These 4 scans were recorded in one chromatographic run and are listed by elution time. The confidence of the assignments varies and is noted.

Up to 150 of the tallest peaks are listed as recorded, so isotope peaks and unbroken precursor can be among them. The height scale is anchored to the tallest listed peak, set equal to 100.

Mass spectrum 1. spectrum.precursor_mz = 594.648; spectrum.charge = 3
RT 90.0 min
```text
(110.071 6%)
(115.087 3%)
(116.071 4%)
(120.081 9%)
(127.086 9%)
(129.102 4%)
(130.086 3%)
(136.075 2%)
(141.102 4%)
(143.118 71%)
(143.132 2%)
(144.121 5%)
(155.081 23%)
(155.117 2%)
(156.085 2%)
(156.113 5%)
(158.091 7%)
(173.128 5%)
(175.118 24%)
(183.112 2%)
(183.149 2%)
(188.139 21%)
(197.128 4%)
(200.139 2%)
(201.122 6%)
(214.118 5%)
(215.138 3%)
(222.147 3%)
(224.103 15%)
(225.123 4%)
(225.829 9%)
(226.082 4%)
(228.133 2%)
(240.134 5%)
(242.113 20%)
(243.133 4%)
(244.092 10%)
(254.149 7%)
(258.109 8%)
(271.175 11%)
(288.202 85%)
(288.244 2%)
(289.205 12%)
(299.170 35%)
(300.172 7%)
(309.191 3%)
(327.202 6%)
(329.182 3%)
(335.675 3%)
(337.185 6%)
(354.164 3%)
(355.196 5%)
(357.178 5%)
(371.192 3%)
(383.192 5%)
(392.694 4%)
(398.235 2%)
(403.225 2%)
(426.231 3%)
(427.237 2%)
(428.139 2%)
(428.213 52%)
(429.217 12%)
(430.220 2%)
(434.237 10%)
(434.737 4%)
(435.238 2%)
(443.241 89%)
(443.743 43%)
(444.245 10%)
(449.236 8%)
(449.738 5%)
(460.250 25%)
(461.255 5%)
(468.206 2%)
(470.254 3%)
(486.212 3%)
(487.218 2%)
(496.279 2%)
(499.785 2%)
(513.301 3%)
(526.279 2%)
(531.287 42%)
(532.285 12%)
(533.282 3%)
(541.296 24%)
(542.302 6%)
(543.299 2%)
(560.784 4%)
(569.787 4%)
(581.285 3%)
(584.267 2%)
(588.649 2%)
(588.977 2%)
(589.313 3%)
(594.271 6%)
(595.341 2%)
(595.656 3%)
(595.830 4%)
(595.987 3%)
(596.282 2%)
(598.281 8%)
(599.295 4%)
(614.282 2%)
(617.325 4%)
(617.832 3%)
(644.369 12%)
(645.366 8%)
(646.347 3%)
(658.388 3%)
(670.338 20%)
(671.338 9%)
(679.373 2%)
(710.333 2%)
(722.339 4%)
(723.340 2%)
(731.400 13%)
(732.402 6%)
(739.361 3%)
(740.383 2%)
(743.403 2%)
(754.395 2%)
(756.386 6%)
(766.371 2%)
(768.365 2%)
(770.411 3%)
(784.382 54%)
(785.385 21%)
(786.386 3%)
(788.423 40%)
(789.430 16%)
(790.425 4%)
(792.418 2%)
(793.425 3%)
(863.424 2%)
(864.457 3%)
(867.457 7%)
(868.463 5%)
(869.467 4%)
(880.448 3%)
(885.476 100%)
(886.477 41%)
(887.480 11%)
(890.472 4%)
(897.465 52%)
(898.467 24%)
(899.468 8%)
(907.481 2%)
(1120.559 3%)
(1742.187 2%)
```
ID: [Carbamidomethyl]-IQELENLPGSLAGDLR [0.70]
Observed mass: 1780.922 Da
Fragment annotation:
m/z 175.12: y1
m/z 288.20: y2
m/z 403.23: y3
m/z 460.25: y4
m/z 531.29: y5
m/z 644.37: y6
m/z 731.40: y7
m/z 788.42: y8
m/z 885.48: y9
m/z 443.24: y9^2
m/z 499.79: y10^2
m/z 299.17: b2
m/z 428.21: b3
m/z 541.30: b4
m/z 670.34: b5
m/z 784.38: b6
m/z 897.47: b7
m/z 158.09: y1-NH3
m/z 770.41: y8-H2O
m/z 867.46: y9-H2O
m/z 434.24: y9-H2O^2
m/z 766.37: b6-H2O
m/z 1120.56: b10-H2O
m/z 143.12: a1
m/z 271.18: a2
m/z 513.30: a4
m/z 756.39: a6
m/z 869.47: a7
m/z 588.65: p-H2O^3
m/z 127.09: int PG-CO
m/z 155.08: int PG
m/z 173.13: int SL-CO
m/z 183.11: int SL-H2O
m/z 200.14: int NL-CO
m/z 201.12: int SL
m/z 215.14: int EL-CO
m/z 224.10: int PGS-H2O
m/z 225.12: int EL-H2O
m/z 226.08: int EN-H2O
m/z 228.13: int NL
m/z 242.11: int PGS
m/z 243.13: int EL
m/z 244.09: int EN
m/z 258.11: int QE
m/z 329.18: int GSLA
m/z 355.20: int LPGS
m/z 357.18: int LEN
m/z 371.19: int QEL
m/z 426.23: int PGSLA
m/z 144.12: a1 isotope
m/z 156.09: int PG isotope
m/z 289.21: y2 isotope
m/z 300.17: b2 isotope
m/z 429.22: b3 isotope
m/z 430.22: b3 2nd isotope
m/z 434.74: y9-H2O^2 isotope
m/z 435.24: y9-H2O^2 2nd isotope
m/z 443.74: y9^2 isotope
m/z 444.25: y9^2 2nd isotope
m/z 461.26: y4 isotope
m/z 542.30: b4 isotope
m/z 671.34: b5 isotope
m/z 732.40: y7 isotope
m/z 785.39: b6 isotope
m/z 786.39: b6 2nd isotope
m/z 789.43: y8 isotope
m/z 868.46: y9-H2O isotope
m/z 886.48: y9 isotope
m/z 887.48: y9 2nd isotope
m/z 898.47: b7 isotope
m/z 899.47: b7 2nd isotope

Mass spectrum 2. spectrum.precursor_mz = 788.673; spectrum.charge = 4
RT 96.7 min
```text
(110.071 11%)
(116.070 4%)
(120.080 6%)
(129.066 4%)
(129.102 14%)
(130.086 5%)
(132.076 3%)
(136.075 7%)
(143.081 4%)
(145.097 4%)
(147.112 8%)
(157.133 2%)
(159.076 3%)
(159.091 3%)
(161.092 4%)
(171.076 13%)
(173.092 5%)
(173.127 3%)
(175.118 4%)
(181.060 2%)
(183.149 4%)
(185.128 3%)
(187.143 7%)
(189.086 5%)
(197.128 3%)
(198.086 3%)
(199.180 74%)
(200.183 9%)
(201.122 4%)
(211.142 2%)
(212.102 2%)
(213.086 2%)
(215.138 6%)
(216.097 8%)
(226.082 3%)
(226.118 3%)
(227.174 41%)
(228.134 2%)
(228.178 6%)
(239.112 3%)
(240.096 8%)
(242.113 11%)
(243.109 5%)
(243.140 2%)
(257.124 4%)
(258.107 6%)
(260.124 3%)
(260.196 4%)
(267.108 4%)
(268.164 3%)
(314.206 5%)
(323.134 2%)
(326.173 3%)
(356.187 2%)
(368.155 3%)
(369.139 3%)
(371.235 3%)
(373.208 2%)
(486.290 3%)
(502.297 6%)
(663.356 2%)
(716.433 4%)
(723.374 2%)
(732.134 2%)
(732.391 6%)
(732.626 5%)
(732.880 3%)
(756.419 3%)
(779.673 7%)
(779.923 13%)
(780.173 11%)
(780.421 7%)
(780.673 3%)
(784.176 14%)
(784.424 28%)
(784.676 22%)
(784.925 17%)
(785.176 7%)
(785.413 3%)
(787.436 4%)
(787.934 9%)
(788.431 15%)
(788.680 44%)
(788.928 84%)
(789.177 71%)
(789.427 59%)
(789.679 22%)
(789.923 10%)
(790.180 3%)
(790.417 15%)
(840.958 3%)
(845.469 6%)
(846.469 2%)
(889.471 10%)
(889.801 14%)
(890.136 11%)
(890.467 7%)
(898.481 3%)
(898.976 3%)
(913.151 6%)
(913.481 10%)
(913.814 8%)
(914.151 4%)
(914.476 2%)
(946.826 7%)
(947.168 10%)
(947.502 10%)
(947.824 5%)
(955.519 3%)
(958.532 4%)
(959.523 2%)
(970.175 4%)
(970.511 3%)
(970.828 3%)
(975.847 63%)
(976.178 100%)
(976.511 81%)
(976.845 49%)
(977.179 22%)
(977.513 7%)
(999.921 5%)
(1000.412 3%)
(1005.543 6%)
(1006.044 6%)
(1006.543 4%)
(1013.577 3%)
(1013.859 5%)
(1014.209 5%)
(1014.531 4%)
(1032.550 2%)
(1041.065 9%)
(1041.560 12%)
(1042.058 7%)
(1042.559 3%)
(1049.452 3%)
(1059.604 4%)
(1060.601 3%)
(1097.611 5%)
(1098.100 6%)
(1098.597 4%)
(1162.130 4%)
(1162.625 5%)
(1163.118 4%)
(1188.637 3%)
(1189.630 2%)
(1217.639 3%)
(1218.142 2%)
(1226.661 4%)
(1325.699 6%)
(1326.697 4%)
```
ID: LLSTASQQEIATLDNKIHETIETINQLK [0.99]
Calculated monoisotopic mass: 3150.6772 Da
Bonds covered: 18 of 27
Source protein: SWI/SNF-related matrix-associated actin-dependent regulator of chromatin subfamily D member 1 (SMARCD1, Q96GM5)
Observed mass: 3150.663 Da
Fragment annotation:
m/z 147.11: y1
m/z 260.20: y2
m/z 502.30: y4
m/z 716.43: y6
m/z 845.47: y7
m/z 1059.60: y9
m/z 1188.64: y10
m/z 1325.70: y11
m/z 663.36: y11^2
m/z 840.96: y14^2
m/z 898.48: y15^2
m/z 1005.54: y17^2
m/z 1041.07: y18^2
m/z 1097.61: y19^2
m/z 1162.13: y20^2
m/z 889.47: y23^3
m/z 913.15: y24^3
m/z 946.83: y25^3
m/z 975.85: y26^3
m/z 732.13: y26^4
m/z 227.17: b2
m/z 314.21: b3
m/z 486.29: b5
m/z 129.10: y1-H2O
m/z 130.09: y1-NH3
m/z 243.14: y4-NH3^2
m/z 1032.55: y18-NH3^2
m/z 1217.64: y21-NH3^2
m/z 199.18: a2
m/z 784.18: p-H2O^4
m/z 784.42: p-NH3^4
m/z 788.68: p^4
m/z 145.10: int TA-CO
m/z 157.13: int IA-CO
m/z 159.08: int AS
m/z 161.09: int ST-CO
m/z 171.08: int ST-H2O
m/z 173.09: int TA
m/z 173.13: int LS-CO
m/z 185.13: int IA
m/z 187.14: int TL-CO
m/z 189.09: int ST
m/z 197.13: int TL-H2O
m/z 198.09: int SQ-H2O
m/z 201.12: int LS
m/z 215.14: int TL
m/z 216.10: int SQ
m/z 228.13: int IN
m/z 239.11: int HE-CO
m/z 240.10: int QE-H2O
m/z 242.11: int STA-H2O
m/z 243.11: int NQ
m/z 257.12: int QQ
m/z 258.11: int QE
m/z 260.12: int STA
m/z 267.11: int HE
m/z 368.16: int HET
m/z 373.21: int LSTA
m/z 110.07: imm(H)
m/z 200.18: a2 isotope
m/z 228.18: b2 isotope
m/z 732.39: y26^4 isotope
m/z 784.68: p-NH3^4 isotope
m/z 784.93: p-NH3^4 2nd isotope
m/z 785.18: p-NH3^4 3rd isotope
m/z 788.93: p^4 isotope
m/z 789.18: p^4 2nd isotope
m/z 789.43: p^4 3rd isotope
m/z 846.47: y7 isotope
m/z 889.80: y23^3 isotope
m/z 890.14: y23^3 2nd isotope
m/z 890.47: y23^3 3rd isotope
m/z 898.98: y15^2 isotope
m/z 913.48: y24^3 isotope
m/z 913.81: y24^3 2nd isotope
m/z 914.15: y24^3 3rd isotope
m/z 947.17: y25^3 isotope
m/z 947.50: y25^3 2nd isotope
m/z 976.18: y26^3 isotope
m/z 976.51: y26^3 2nd isotope
m/z 976.85: y26^3 3rd isotope
m/z 1006.04: y17^2 isotope
m/z 1006.54: y17^2 2nd isotope
m/z 1041.56: y18^2 isotope
m/z 1042.06: y18^2 2nd isotope
m/z 1042.56: y18^2 3rd isotope
m/z 1060.60: y9 isotope
m/z 1162.63: y20^2 isotope
m/z 1163.12: y20^2 2nd isotope
m/z 1189.63: y10 isotope
m/z 1218.14: y21-NH3^2 isotope
m/z 1326.70: y11 isotope

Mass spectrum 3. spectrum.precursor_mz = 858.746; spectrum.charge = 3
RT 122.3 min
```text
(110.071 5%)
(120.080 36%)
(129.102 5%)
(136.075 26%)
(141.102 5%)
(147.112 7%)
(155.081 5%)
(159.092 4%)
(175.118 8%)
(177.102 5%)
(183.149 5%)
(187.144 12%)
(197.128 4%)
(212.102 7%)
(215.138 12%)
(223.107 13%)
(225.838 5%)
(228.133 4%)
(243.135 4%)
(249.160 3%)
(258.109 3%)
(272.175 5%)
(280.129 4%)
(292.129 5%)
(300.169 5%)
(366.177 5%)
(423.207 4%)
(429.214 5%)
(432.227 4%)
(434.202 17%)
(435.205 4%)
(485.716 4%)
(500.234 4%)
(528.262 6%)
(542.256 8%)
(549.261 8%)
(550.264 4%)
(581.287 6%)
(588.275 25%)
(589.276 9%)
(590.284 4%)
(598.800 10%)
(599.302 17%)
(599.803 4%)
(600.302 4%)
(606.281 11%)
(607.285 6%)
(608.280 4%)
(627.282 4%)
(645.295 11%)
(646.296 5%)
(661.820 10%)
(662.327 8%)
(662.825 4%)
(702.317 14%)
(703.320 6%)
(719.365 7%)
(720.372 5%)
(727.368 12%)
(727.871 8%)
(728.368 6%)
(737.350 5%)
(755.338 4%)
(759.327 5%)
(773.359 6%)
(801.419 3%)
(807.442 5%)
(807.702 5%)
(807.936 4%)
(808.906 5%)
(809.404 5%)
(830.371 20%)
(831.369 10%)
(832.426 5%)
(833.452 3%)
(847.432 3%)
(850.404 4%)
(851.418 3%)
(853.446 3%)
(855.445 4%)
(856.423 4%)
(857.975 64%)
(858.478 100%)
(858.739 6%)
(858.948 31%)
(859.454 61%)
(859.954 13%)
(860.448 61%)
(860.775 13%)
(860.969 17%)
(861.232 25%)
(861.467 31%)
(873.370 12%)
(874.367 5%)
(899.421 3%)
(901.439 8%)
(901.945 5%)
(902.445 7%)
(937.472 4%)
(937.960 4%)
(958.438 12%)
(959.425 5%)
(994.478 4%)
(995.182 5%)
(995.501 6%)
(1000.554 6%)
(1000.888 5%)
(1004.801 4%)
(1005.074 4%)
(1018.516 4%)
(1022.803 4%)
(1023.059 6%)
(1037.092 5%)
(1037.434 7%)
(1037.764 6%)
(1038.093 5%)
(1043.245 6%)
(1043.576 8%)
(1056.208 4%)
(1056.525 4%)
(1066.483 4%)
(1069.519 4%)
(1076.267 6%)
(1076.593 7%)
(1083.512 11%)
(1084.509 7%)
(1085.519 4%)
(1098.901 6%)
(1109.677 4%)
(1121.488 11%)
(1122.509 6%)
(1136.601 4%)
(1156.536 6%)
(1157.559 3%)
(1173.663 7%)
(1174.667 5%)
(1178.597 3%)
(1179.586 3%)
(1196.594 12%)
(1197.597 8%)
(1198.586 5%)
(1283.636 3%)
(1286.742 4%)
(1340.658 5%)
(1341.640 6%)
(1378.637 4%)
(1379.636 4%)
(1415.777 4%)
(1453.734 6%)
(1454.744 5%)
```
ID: ELEQVC[Carbamidomethyl]NPIISGLYQGAGGPGPGGFG [0.98]
Calculated monoisotopic mass: 2573.2220 Da
Bonds covered: 19 of 25
Source protein: Heat shock 70 kDa protein 1A (HSPA1A, P0DMV8)
Observed mass: 2573.216 Da
Fragment annotation:
m/z 223.11: y2
m/z 280.13: y3
m/z 434.20: y5
m/z 588.28: y7
m/z 645.30: y8
m/z 702.32: y9
m/z 773.36: y10
m/z 830.37: y11
m/z 958.44: y12
m/z 1121.49: y13
m/z 1378.64: y16
m/z 243.14: b2
m/z 500.23: b4
m/z 599.30: b5
m/z 759.33: b6
m/z 873.37: b7
m/z 1083.51: b9
m/z 1196.59: b10
m/z 1283.64: b11
m/z 1340.66: b12
m/z 1453.73: b13
m/z 581.29: b5-H2O
m/z 1066.48: b9-NH3
m/z 1178.60: b10-H2O
m/z 215.14: a2
m/z 212.10: int GGP
m/z 366.18: int PGPGG
m/z 120.08: imm(F)
m/z 136.08: imm(Y)
m/z 435.21: y5 isotope
m/z 589.28: y7 isotope
m/z 590.28: y7 2nd isotope
m/z 600.30: b5 isotope
m/z 646.30: y8 isotope
m/z 703.32: y9 isotope
m/z 831.37: y11 isotope
m/z 874.37: b7 isotope
m/z 1084.51: b9 isotope
m/z 1085.52: b9 2nd isotope
m/z 1197.60: b10 isotope
m/z 1379.64: y16 isotope
m/z 1454.74: b13 isotope

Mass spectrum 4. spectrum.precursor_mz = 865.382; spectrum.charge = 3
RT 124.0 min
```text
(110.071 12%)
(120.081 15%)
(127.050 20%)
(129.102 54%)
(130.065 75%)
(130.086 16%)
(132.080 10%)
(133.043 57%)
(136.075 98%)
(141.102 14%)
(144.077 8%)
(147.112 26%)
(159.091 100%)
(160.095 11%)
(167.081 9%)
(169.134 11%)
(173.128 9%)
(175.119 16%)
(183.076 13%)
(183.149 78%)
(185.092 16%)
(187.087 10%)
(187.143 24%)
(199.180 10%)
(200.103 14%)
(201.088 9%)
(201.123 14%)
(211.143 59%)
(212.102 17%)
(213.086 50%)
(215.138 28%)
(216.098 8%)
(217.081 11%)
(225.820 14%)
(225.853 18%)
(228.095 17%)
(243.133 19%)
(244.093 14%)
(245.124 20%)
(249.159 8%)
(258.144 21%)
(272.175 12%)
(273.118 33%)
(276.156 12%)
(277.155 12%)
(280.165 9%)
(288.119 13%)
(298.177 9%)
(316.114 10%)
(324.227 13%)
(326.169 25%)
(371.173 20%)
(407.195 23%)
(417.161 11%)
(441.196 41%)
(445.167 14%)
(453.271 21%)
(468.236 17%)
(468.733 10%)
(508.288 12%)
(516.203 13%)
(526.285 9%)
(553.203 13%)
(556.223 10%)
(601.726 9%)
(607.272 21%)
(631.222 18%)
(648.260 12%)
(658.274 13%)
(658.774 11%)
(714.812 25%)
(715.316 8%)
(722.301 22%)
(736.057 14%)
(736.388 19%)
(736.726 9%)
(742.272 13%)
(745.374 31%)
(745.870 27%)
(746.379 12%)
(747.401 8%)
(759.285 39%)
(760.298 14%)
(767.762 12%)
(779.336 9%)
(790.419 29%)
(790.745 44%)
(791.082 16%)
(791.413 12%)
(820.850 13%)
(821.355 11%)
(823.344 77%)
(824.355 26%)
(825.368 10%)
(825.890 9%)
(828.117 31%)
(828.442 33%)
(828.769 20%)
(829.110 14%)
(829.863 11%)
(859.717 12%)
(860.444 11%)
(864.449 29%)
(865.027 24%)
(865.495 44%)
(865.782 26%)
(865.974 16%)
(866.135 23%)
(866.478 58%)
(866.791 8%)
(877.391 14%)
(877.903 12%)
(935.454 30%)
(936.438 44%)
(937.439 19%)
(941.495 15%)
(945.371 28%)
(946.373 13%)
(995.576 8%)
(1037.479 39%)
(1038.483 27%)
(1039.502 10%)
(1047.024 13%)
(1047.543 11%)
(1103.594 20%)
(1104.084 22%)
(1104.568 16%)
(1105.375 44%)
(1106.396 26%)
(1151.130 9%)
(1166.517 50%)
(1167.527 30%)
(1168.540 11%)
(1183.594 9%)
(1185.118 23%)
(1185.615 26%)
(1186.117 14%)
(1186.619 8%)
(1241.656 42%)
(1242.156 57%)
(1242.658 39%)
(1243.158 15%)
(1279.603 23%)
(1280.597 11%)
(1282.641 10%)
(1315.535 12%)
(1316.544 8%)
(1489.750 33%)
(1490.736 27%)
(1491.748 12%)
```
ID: [Carbamidomethyl]-NTGDADQWC[Carbamidomethyl]PLLETLTDAEMEK [0.55]; or NTGD[Carbamidomethyl]ADQWC[Carbamidomethyl]PLLETLTDAEMEK [0.15]
Positional isomers that this scan does not fully resolve.
Observed mass: 2593.124 Da
Fragment annotation for the leading candidate:
m/z 147.11: y1
m/z 276.16: y2
m/z 407.20: y3
m/z 607.27: y5
m/z 722.30: y6
m/z 823.34: y7
m/z 936.44: y8
m/z 1037.48: y9
m/z 1166.52: y10
m/z 1279.60: y11
m/z 1489.75: y13
m/z 745.37: y13^2
m/z 273.12: b2
m/z 445.17: b4
m/z 516.20: b5
m/z 631.22: b6
m/z 759.29: b7
m/z 945.37: b8
m/z 1315.54: b11
m/z 129.10: y1-H2O
m/z 130.09: y1-NH3
m/z 258.14: y2-H2O
m/z 144.08: a1
m/z 245.12: a2
m/z 244.09: int GDA
m/z 288.12: int TDA
m/z 316.11: int DAE
m/z 324.23: int PLL
m/z 371.17: int C[Carbamidomethyl]PL
m/z 417.16: int TDAE
m/z 453.27: int PLLE
m/z 133.04: imm(C(cam))
m/z 159.09: imm(W)
m/z 160.10: imm(W) isotope
m/z 745.87: y13^2 isotope
m/z 746.38: y13^2 2nd isotope
m/z 937.44: y8 isotope
m/z 946.37: b8 isotope
m/z 1038.48: y9 isotope
m/z 1167.53: y10 isotope
m/z 1168.54: y10 2nd isotope
m/z 1280.60: y11 isotope
m/z 1316.54: b11 isotope

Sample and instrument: The biological material was derived from Homo sapiens. Recorded for this sample: strain: Expi293F; material: purified recombinant PBAF complex bound to acetylated nucleosome; treatment: DSS cross-linking with ADP-BeF3. Digest: trypsin. For these measurements the instrument was Q Exactive and fragmentation was done by HCD.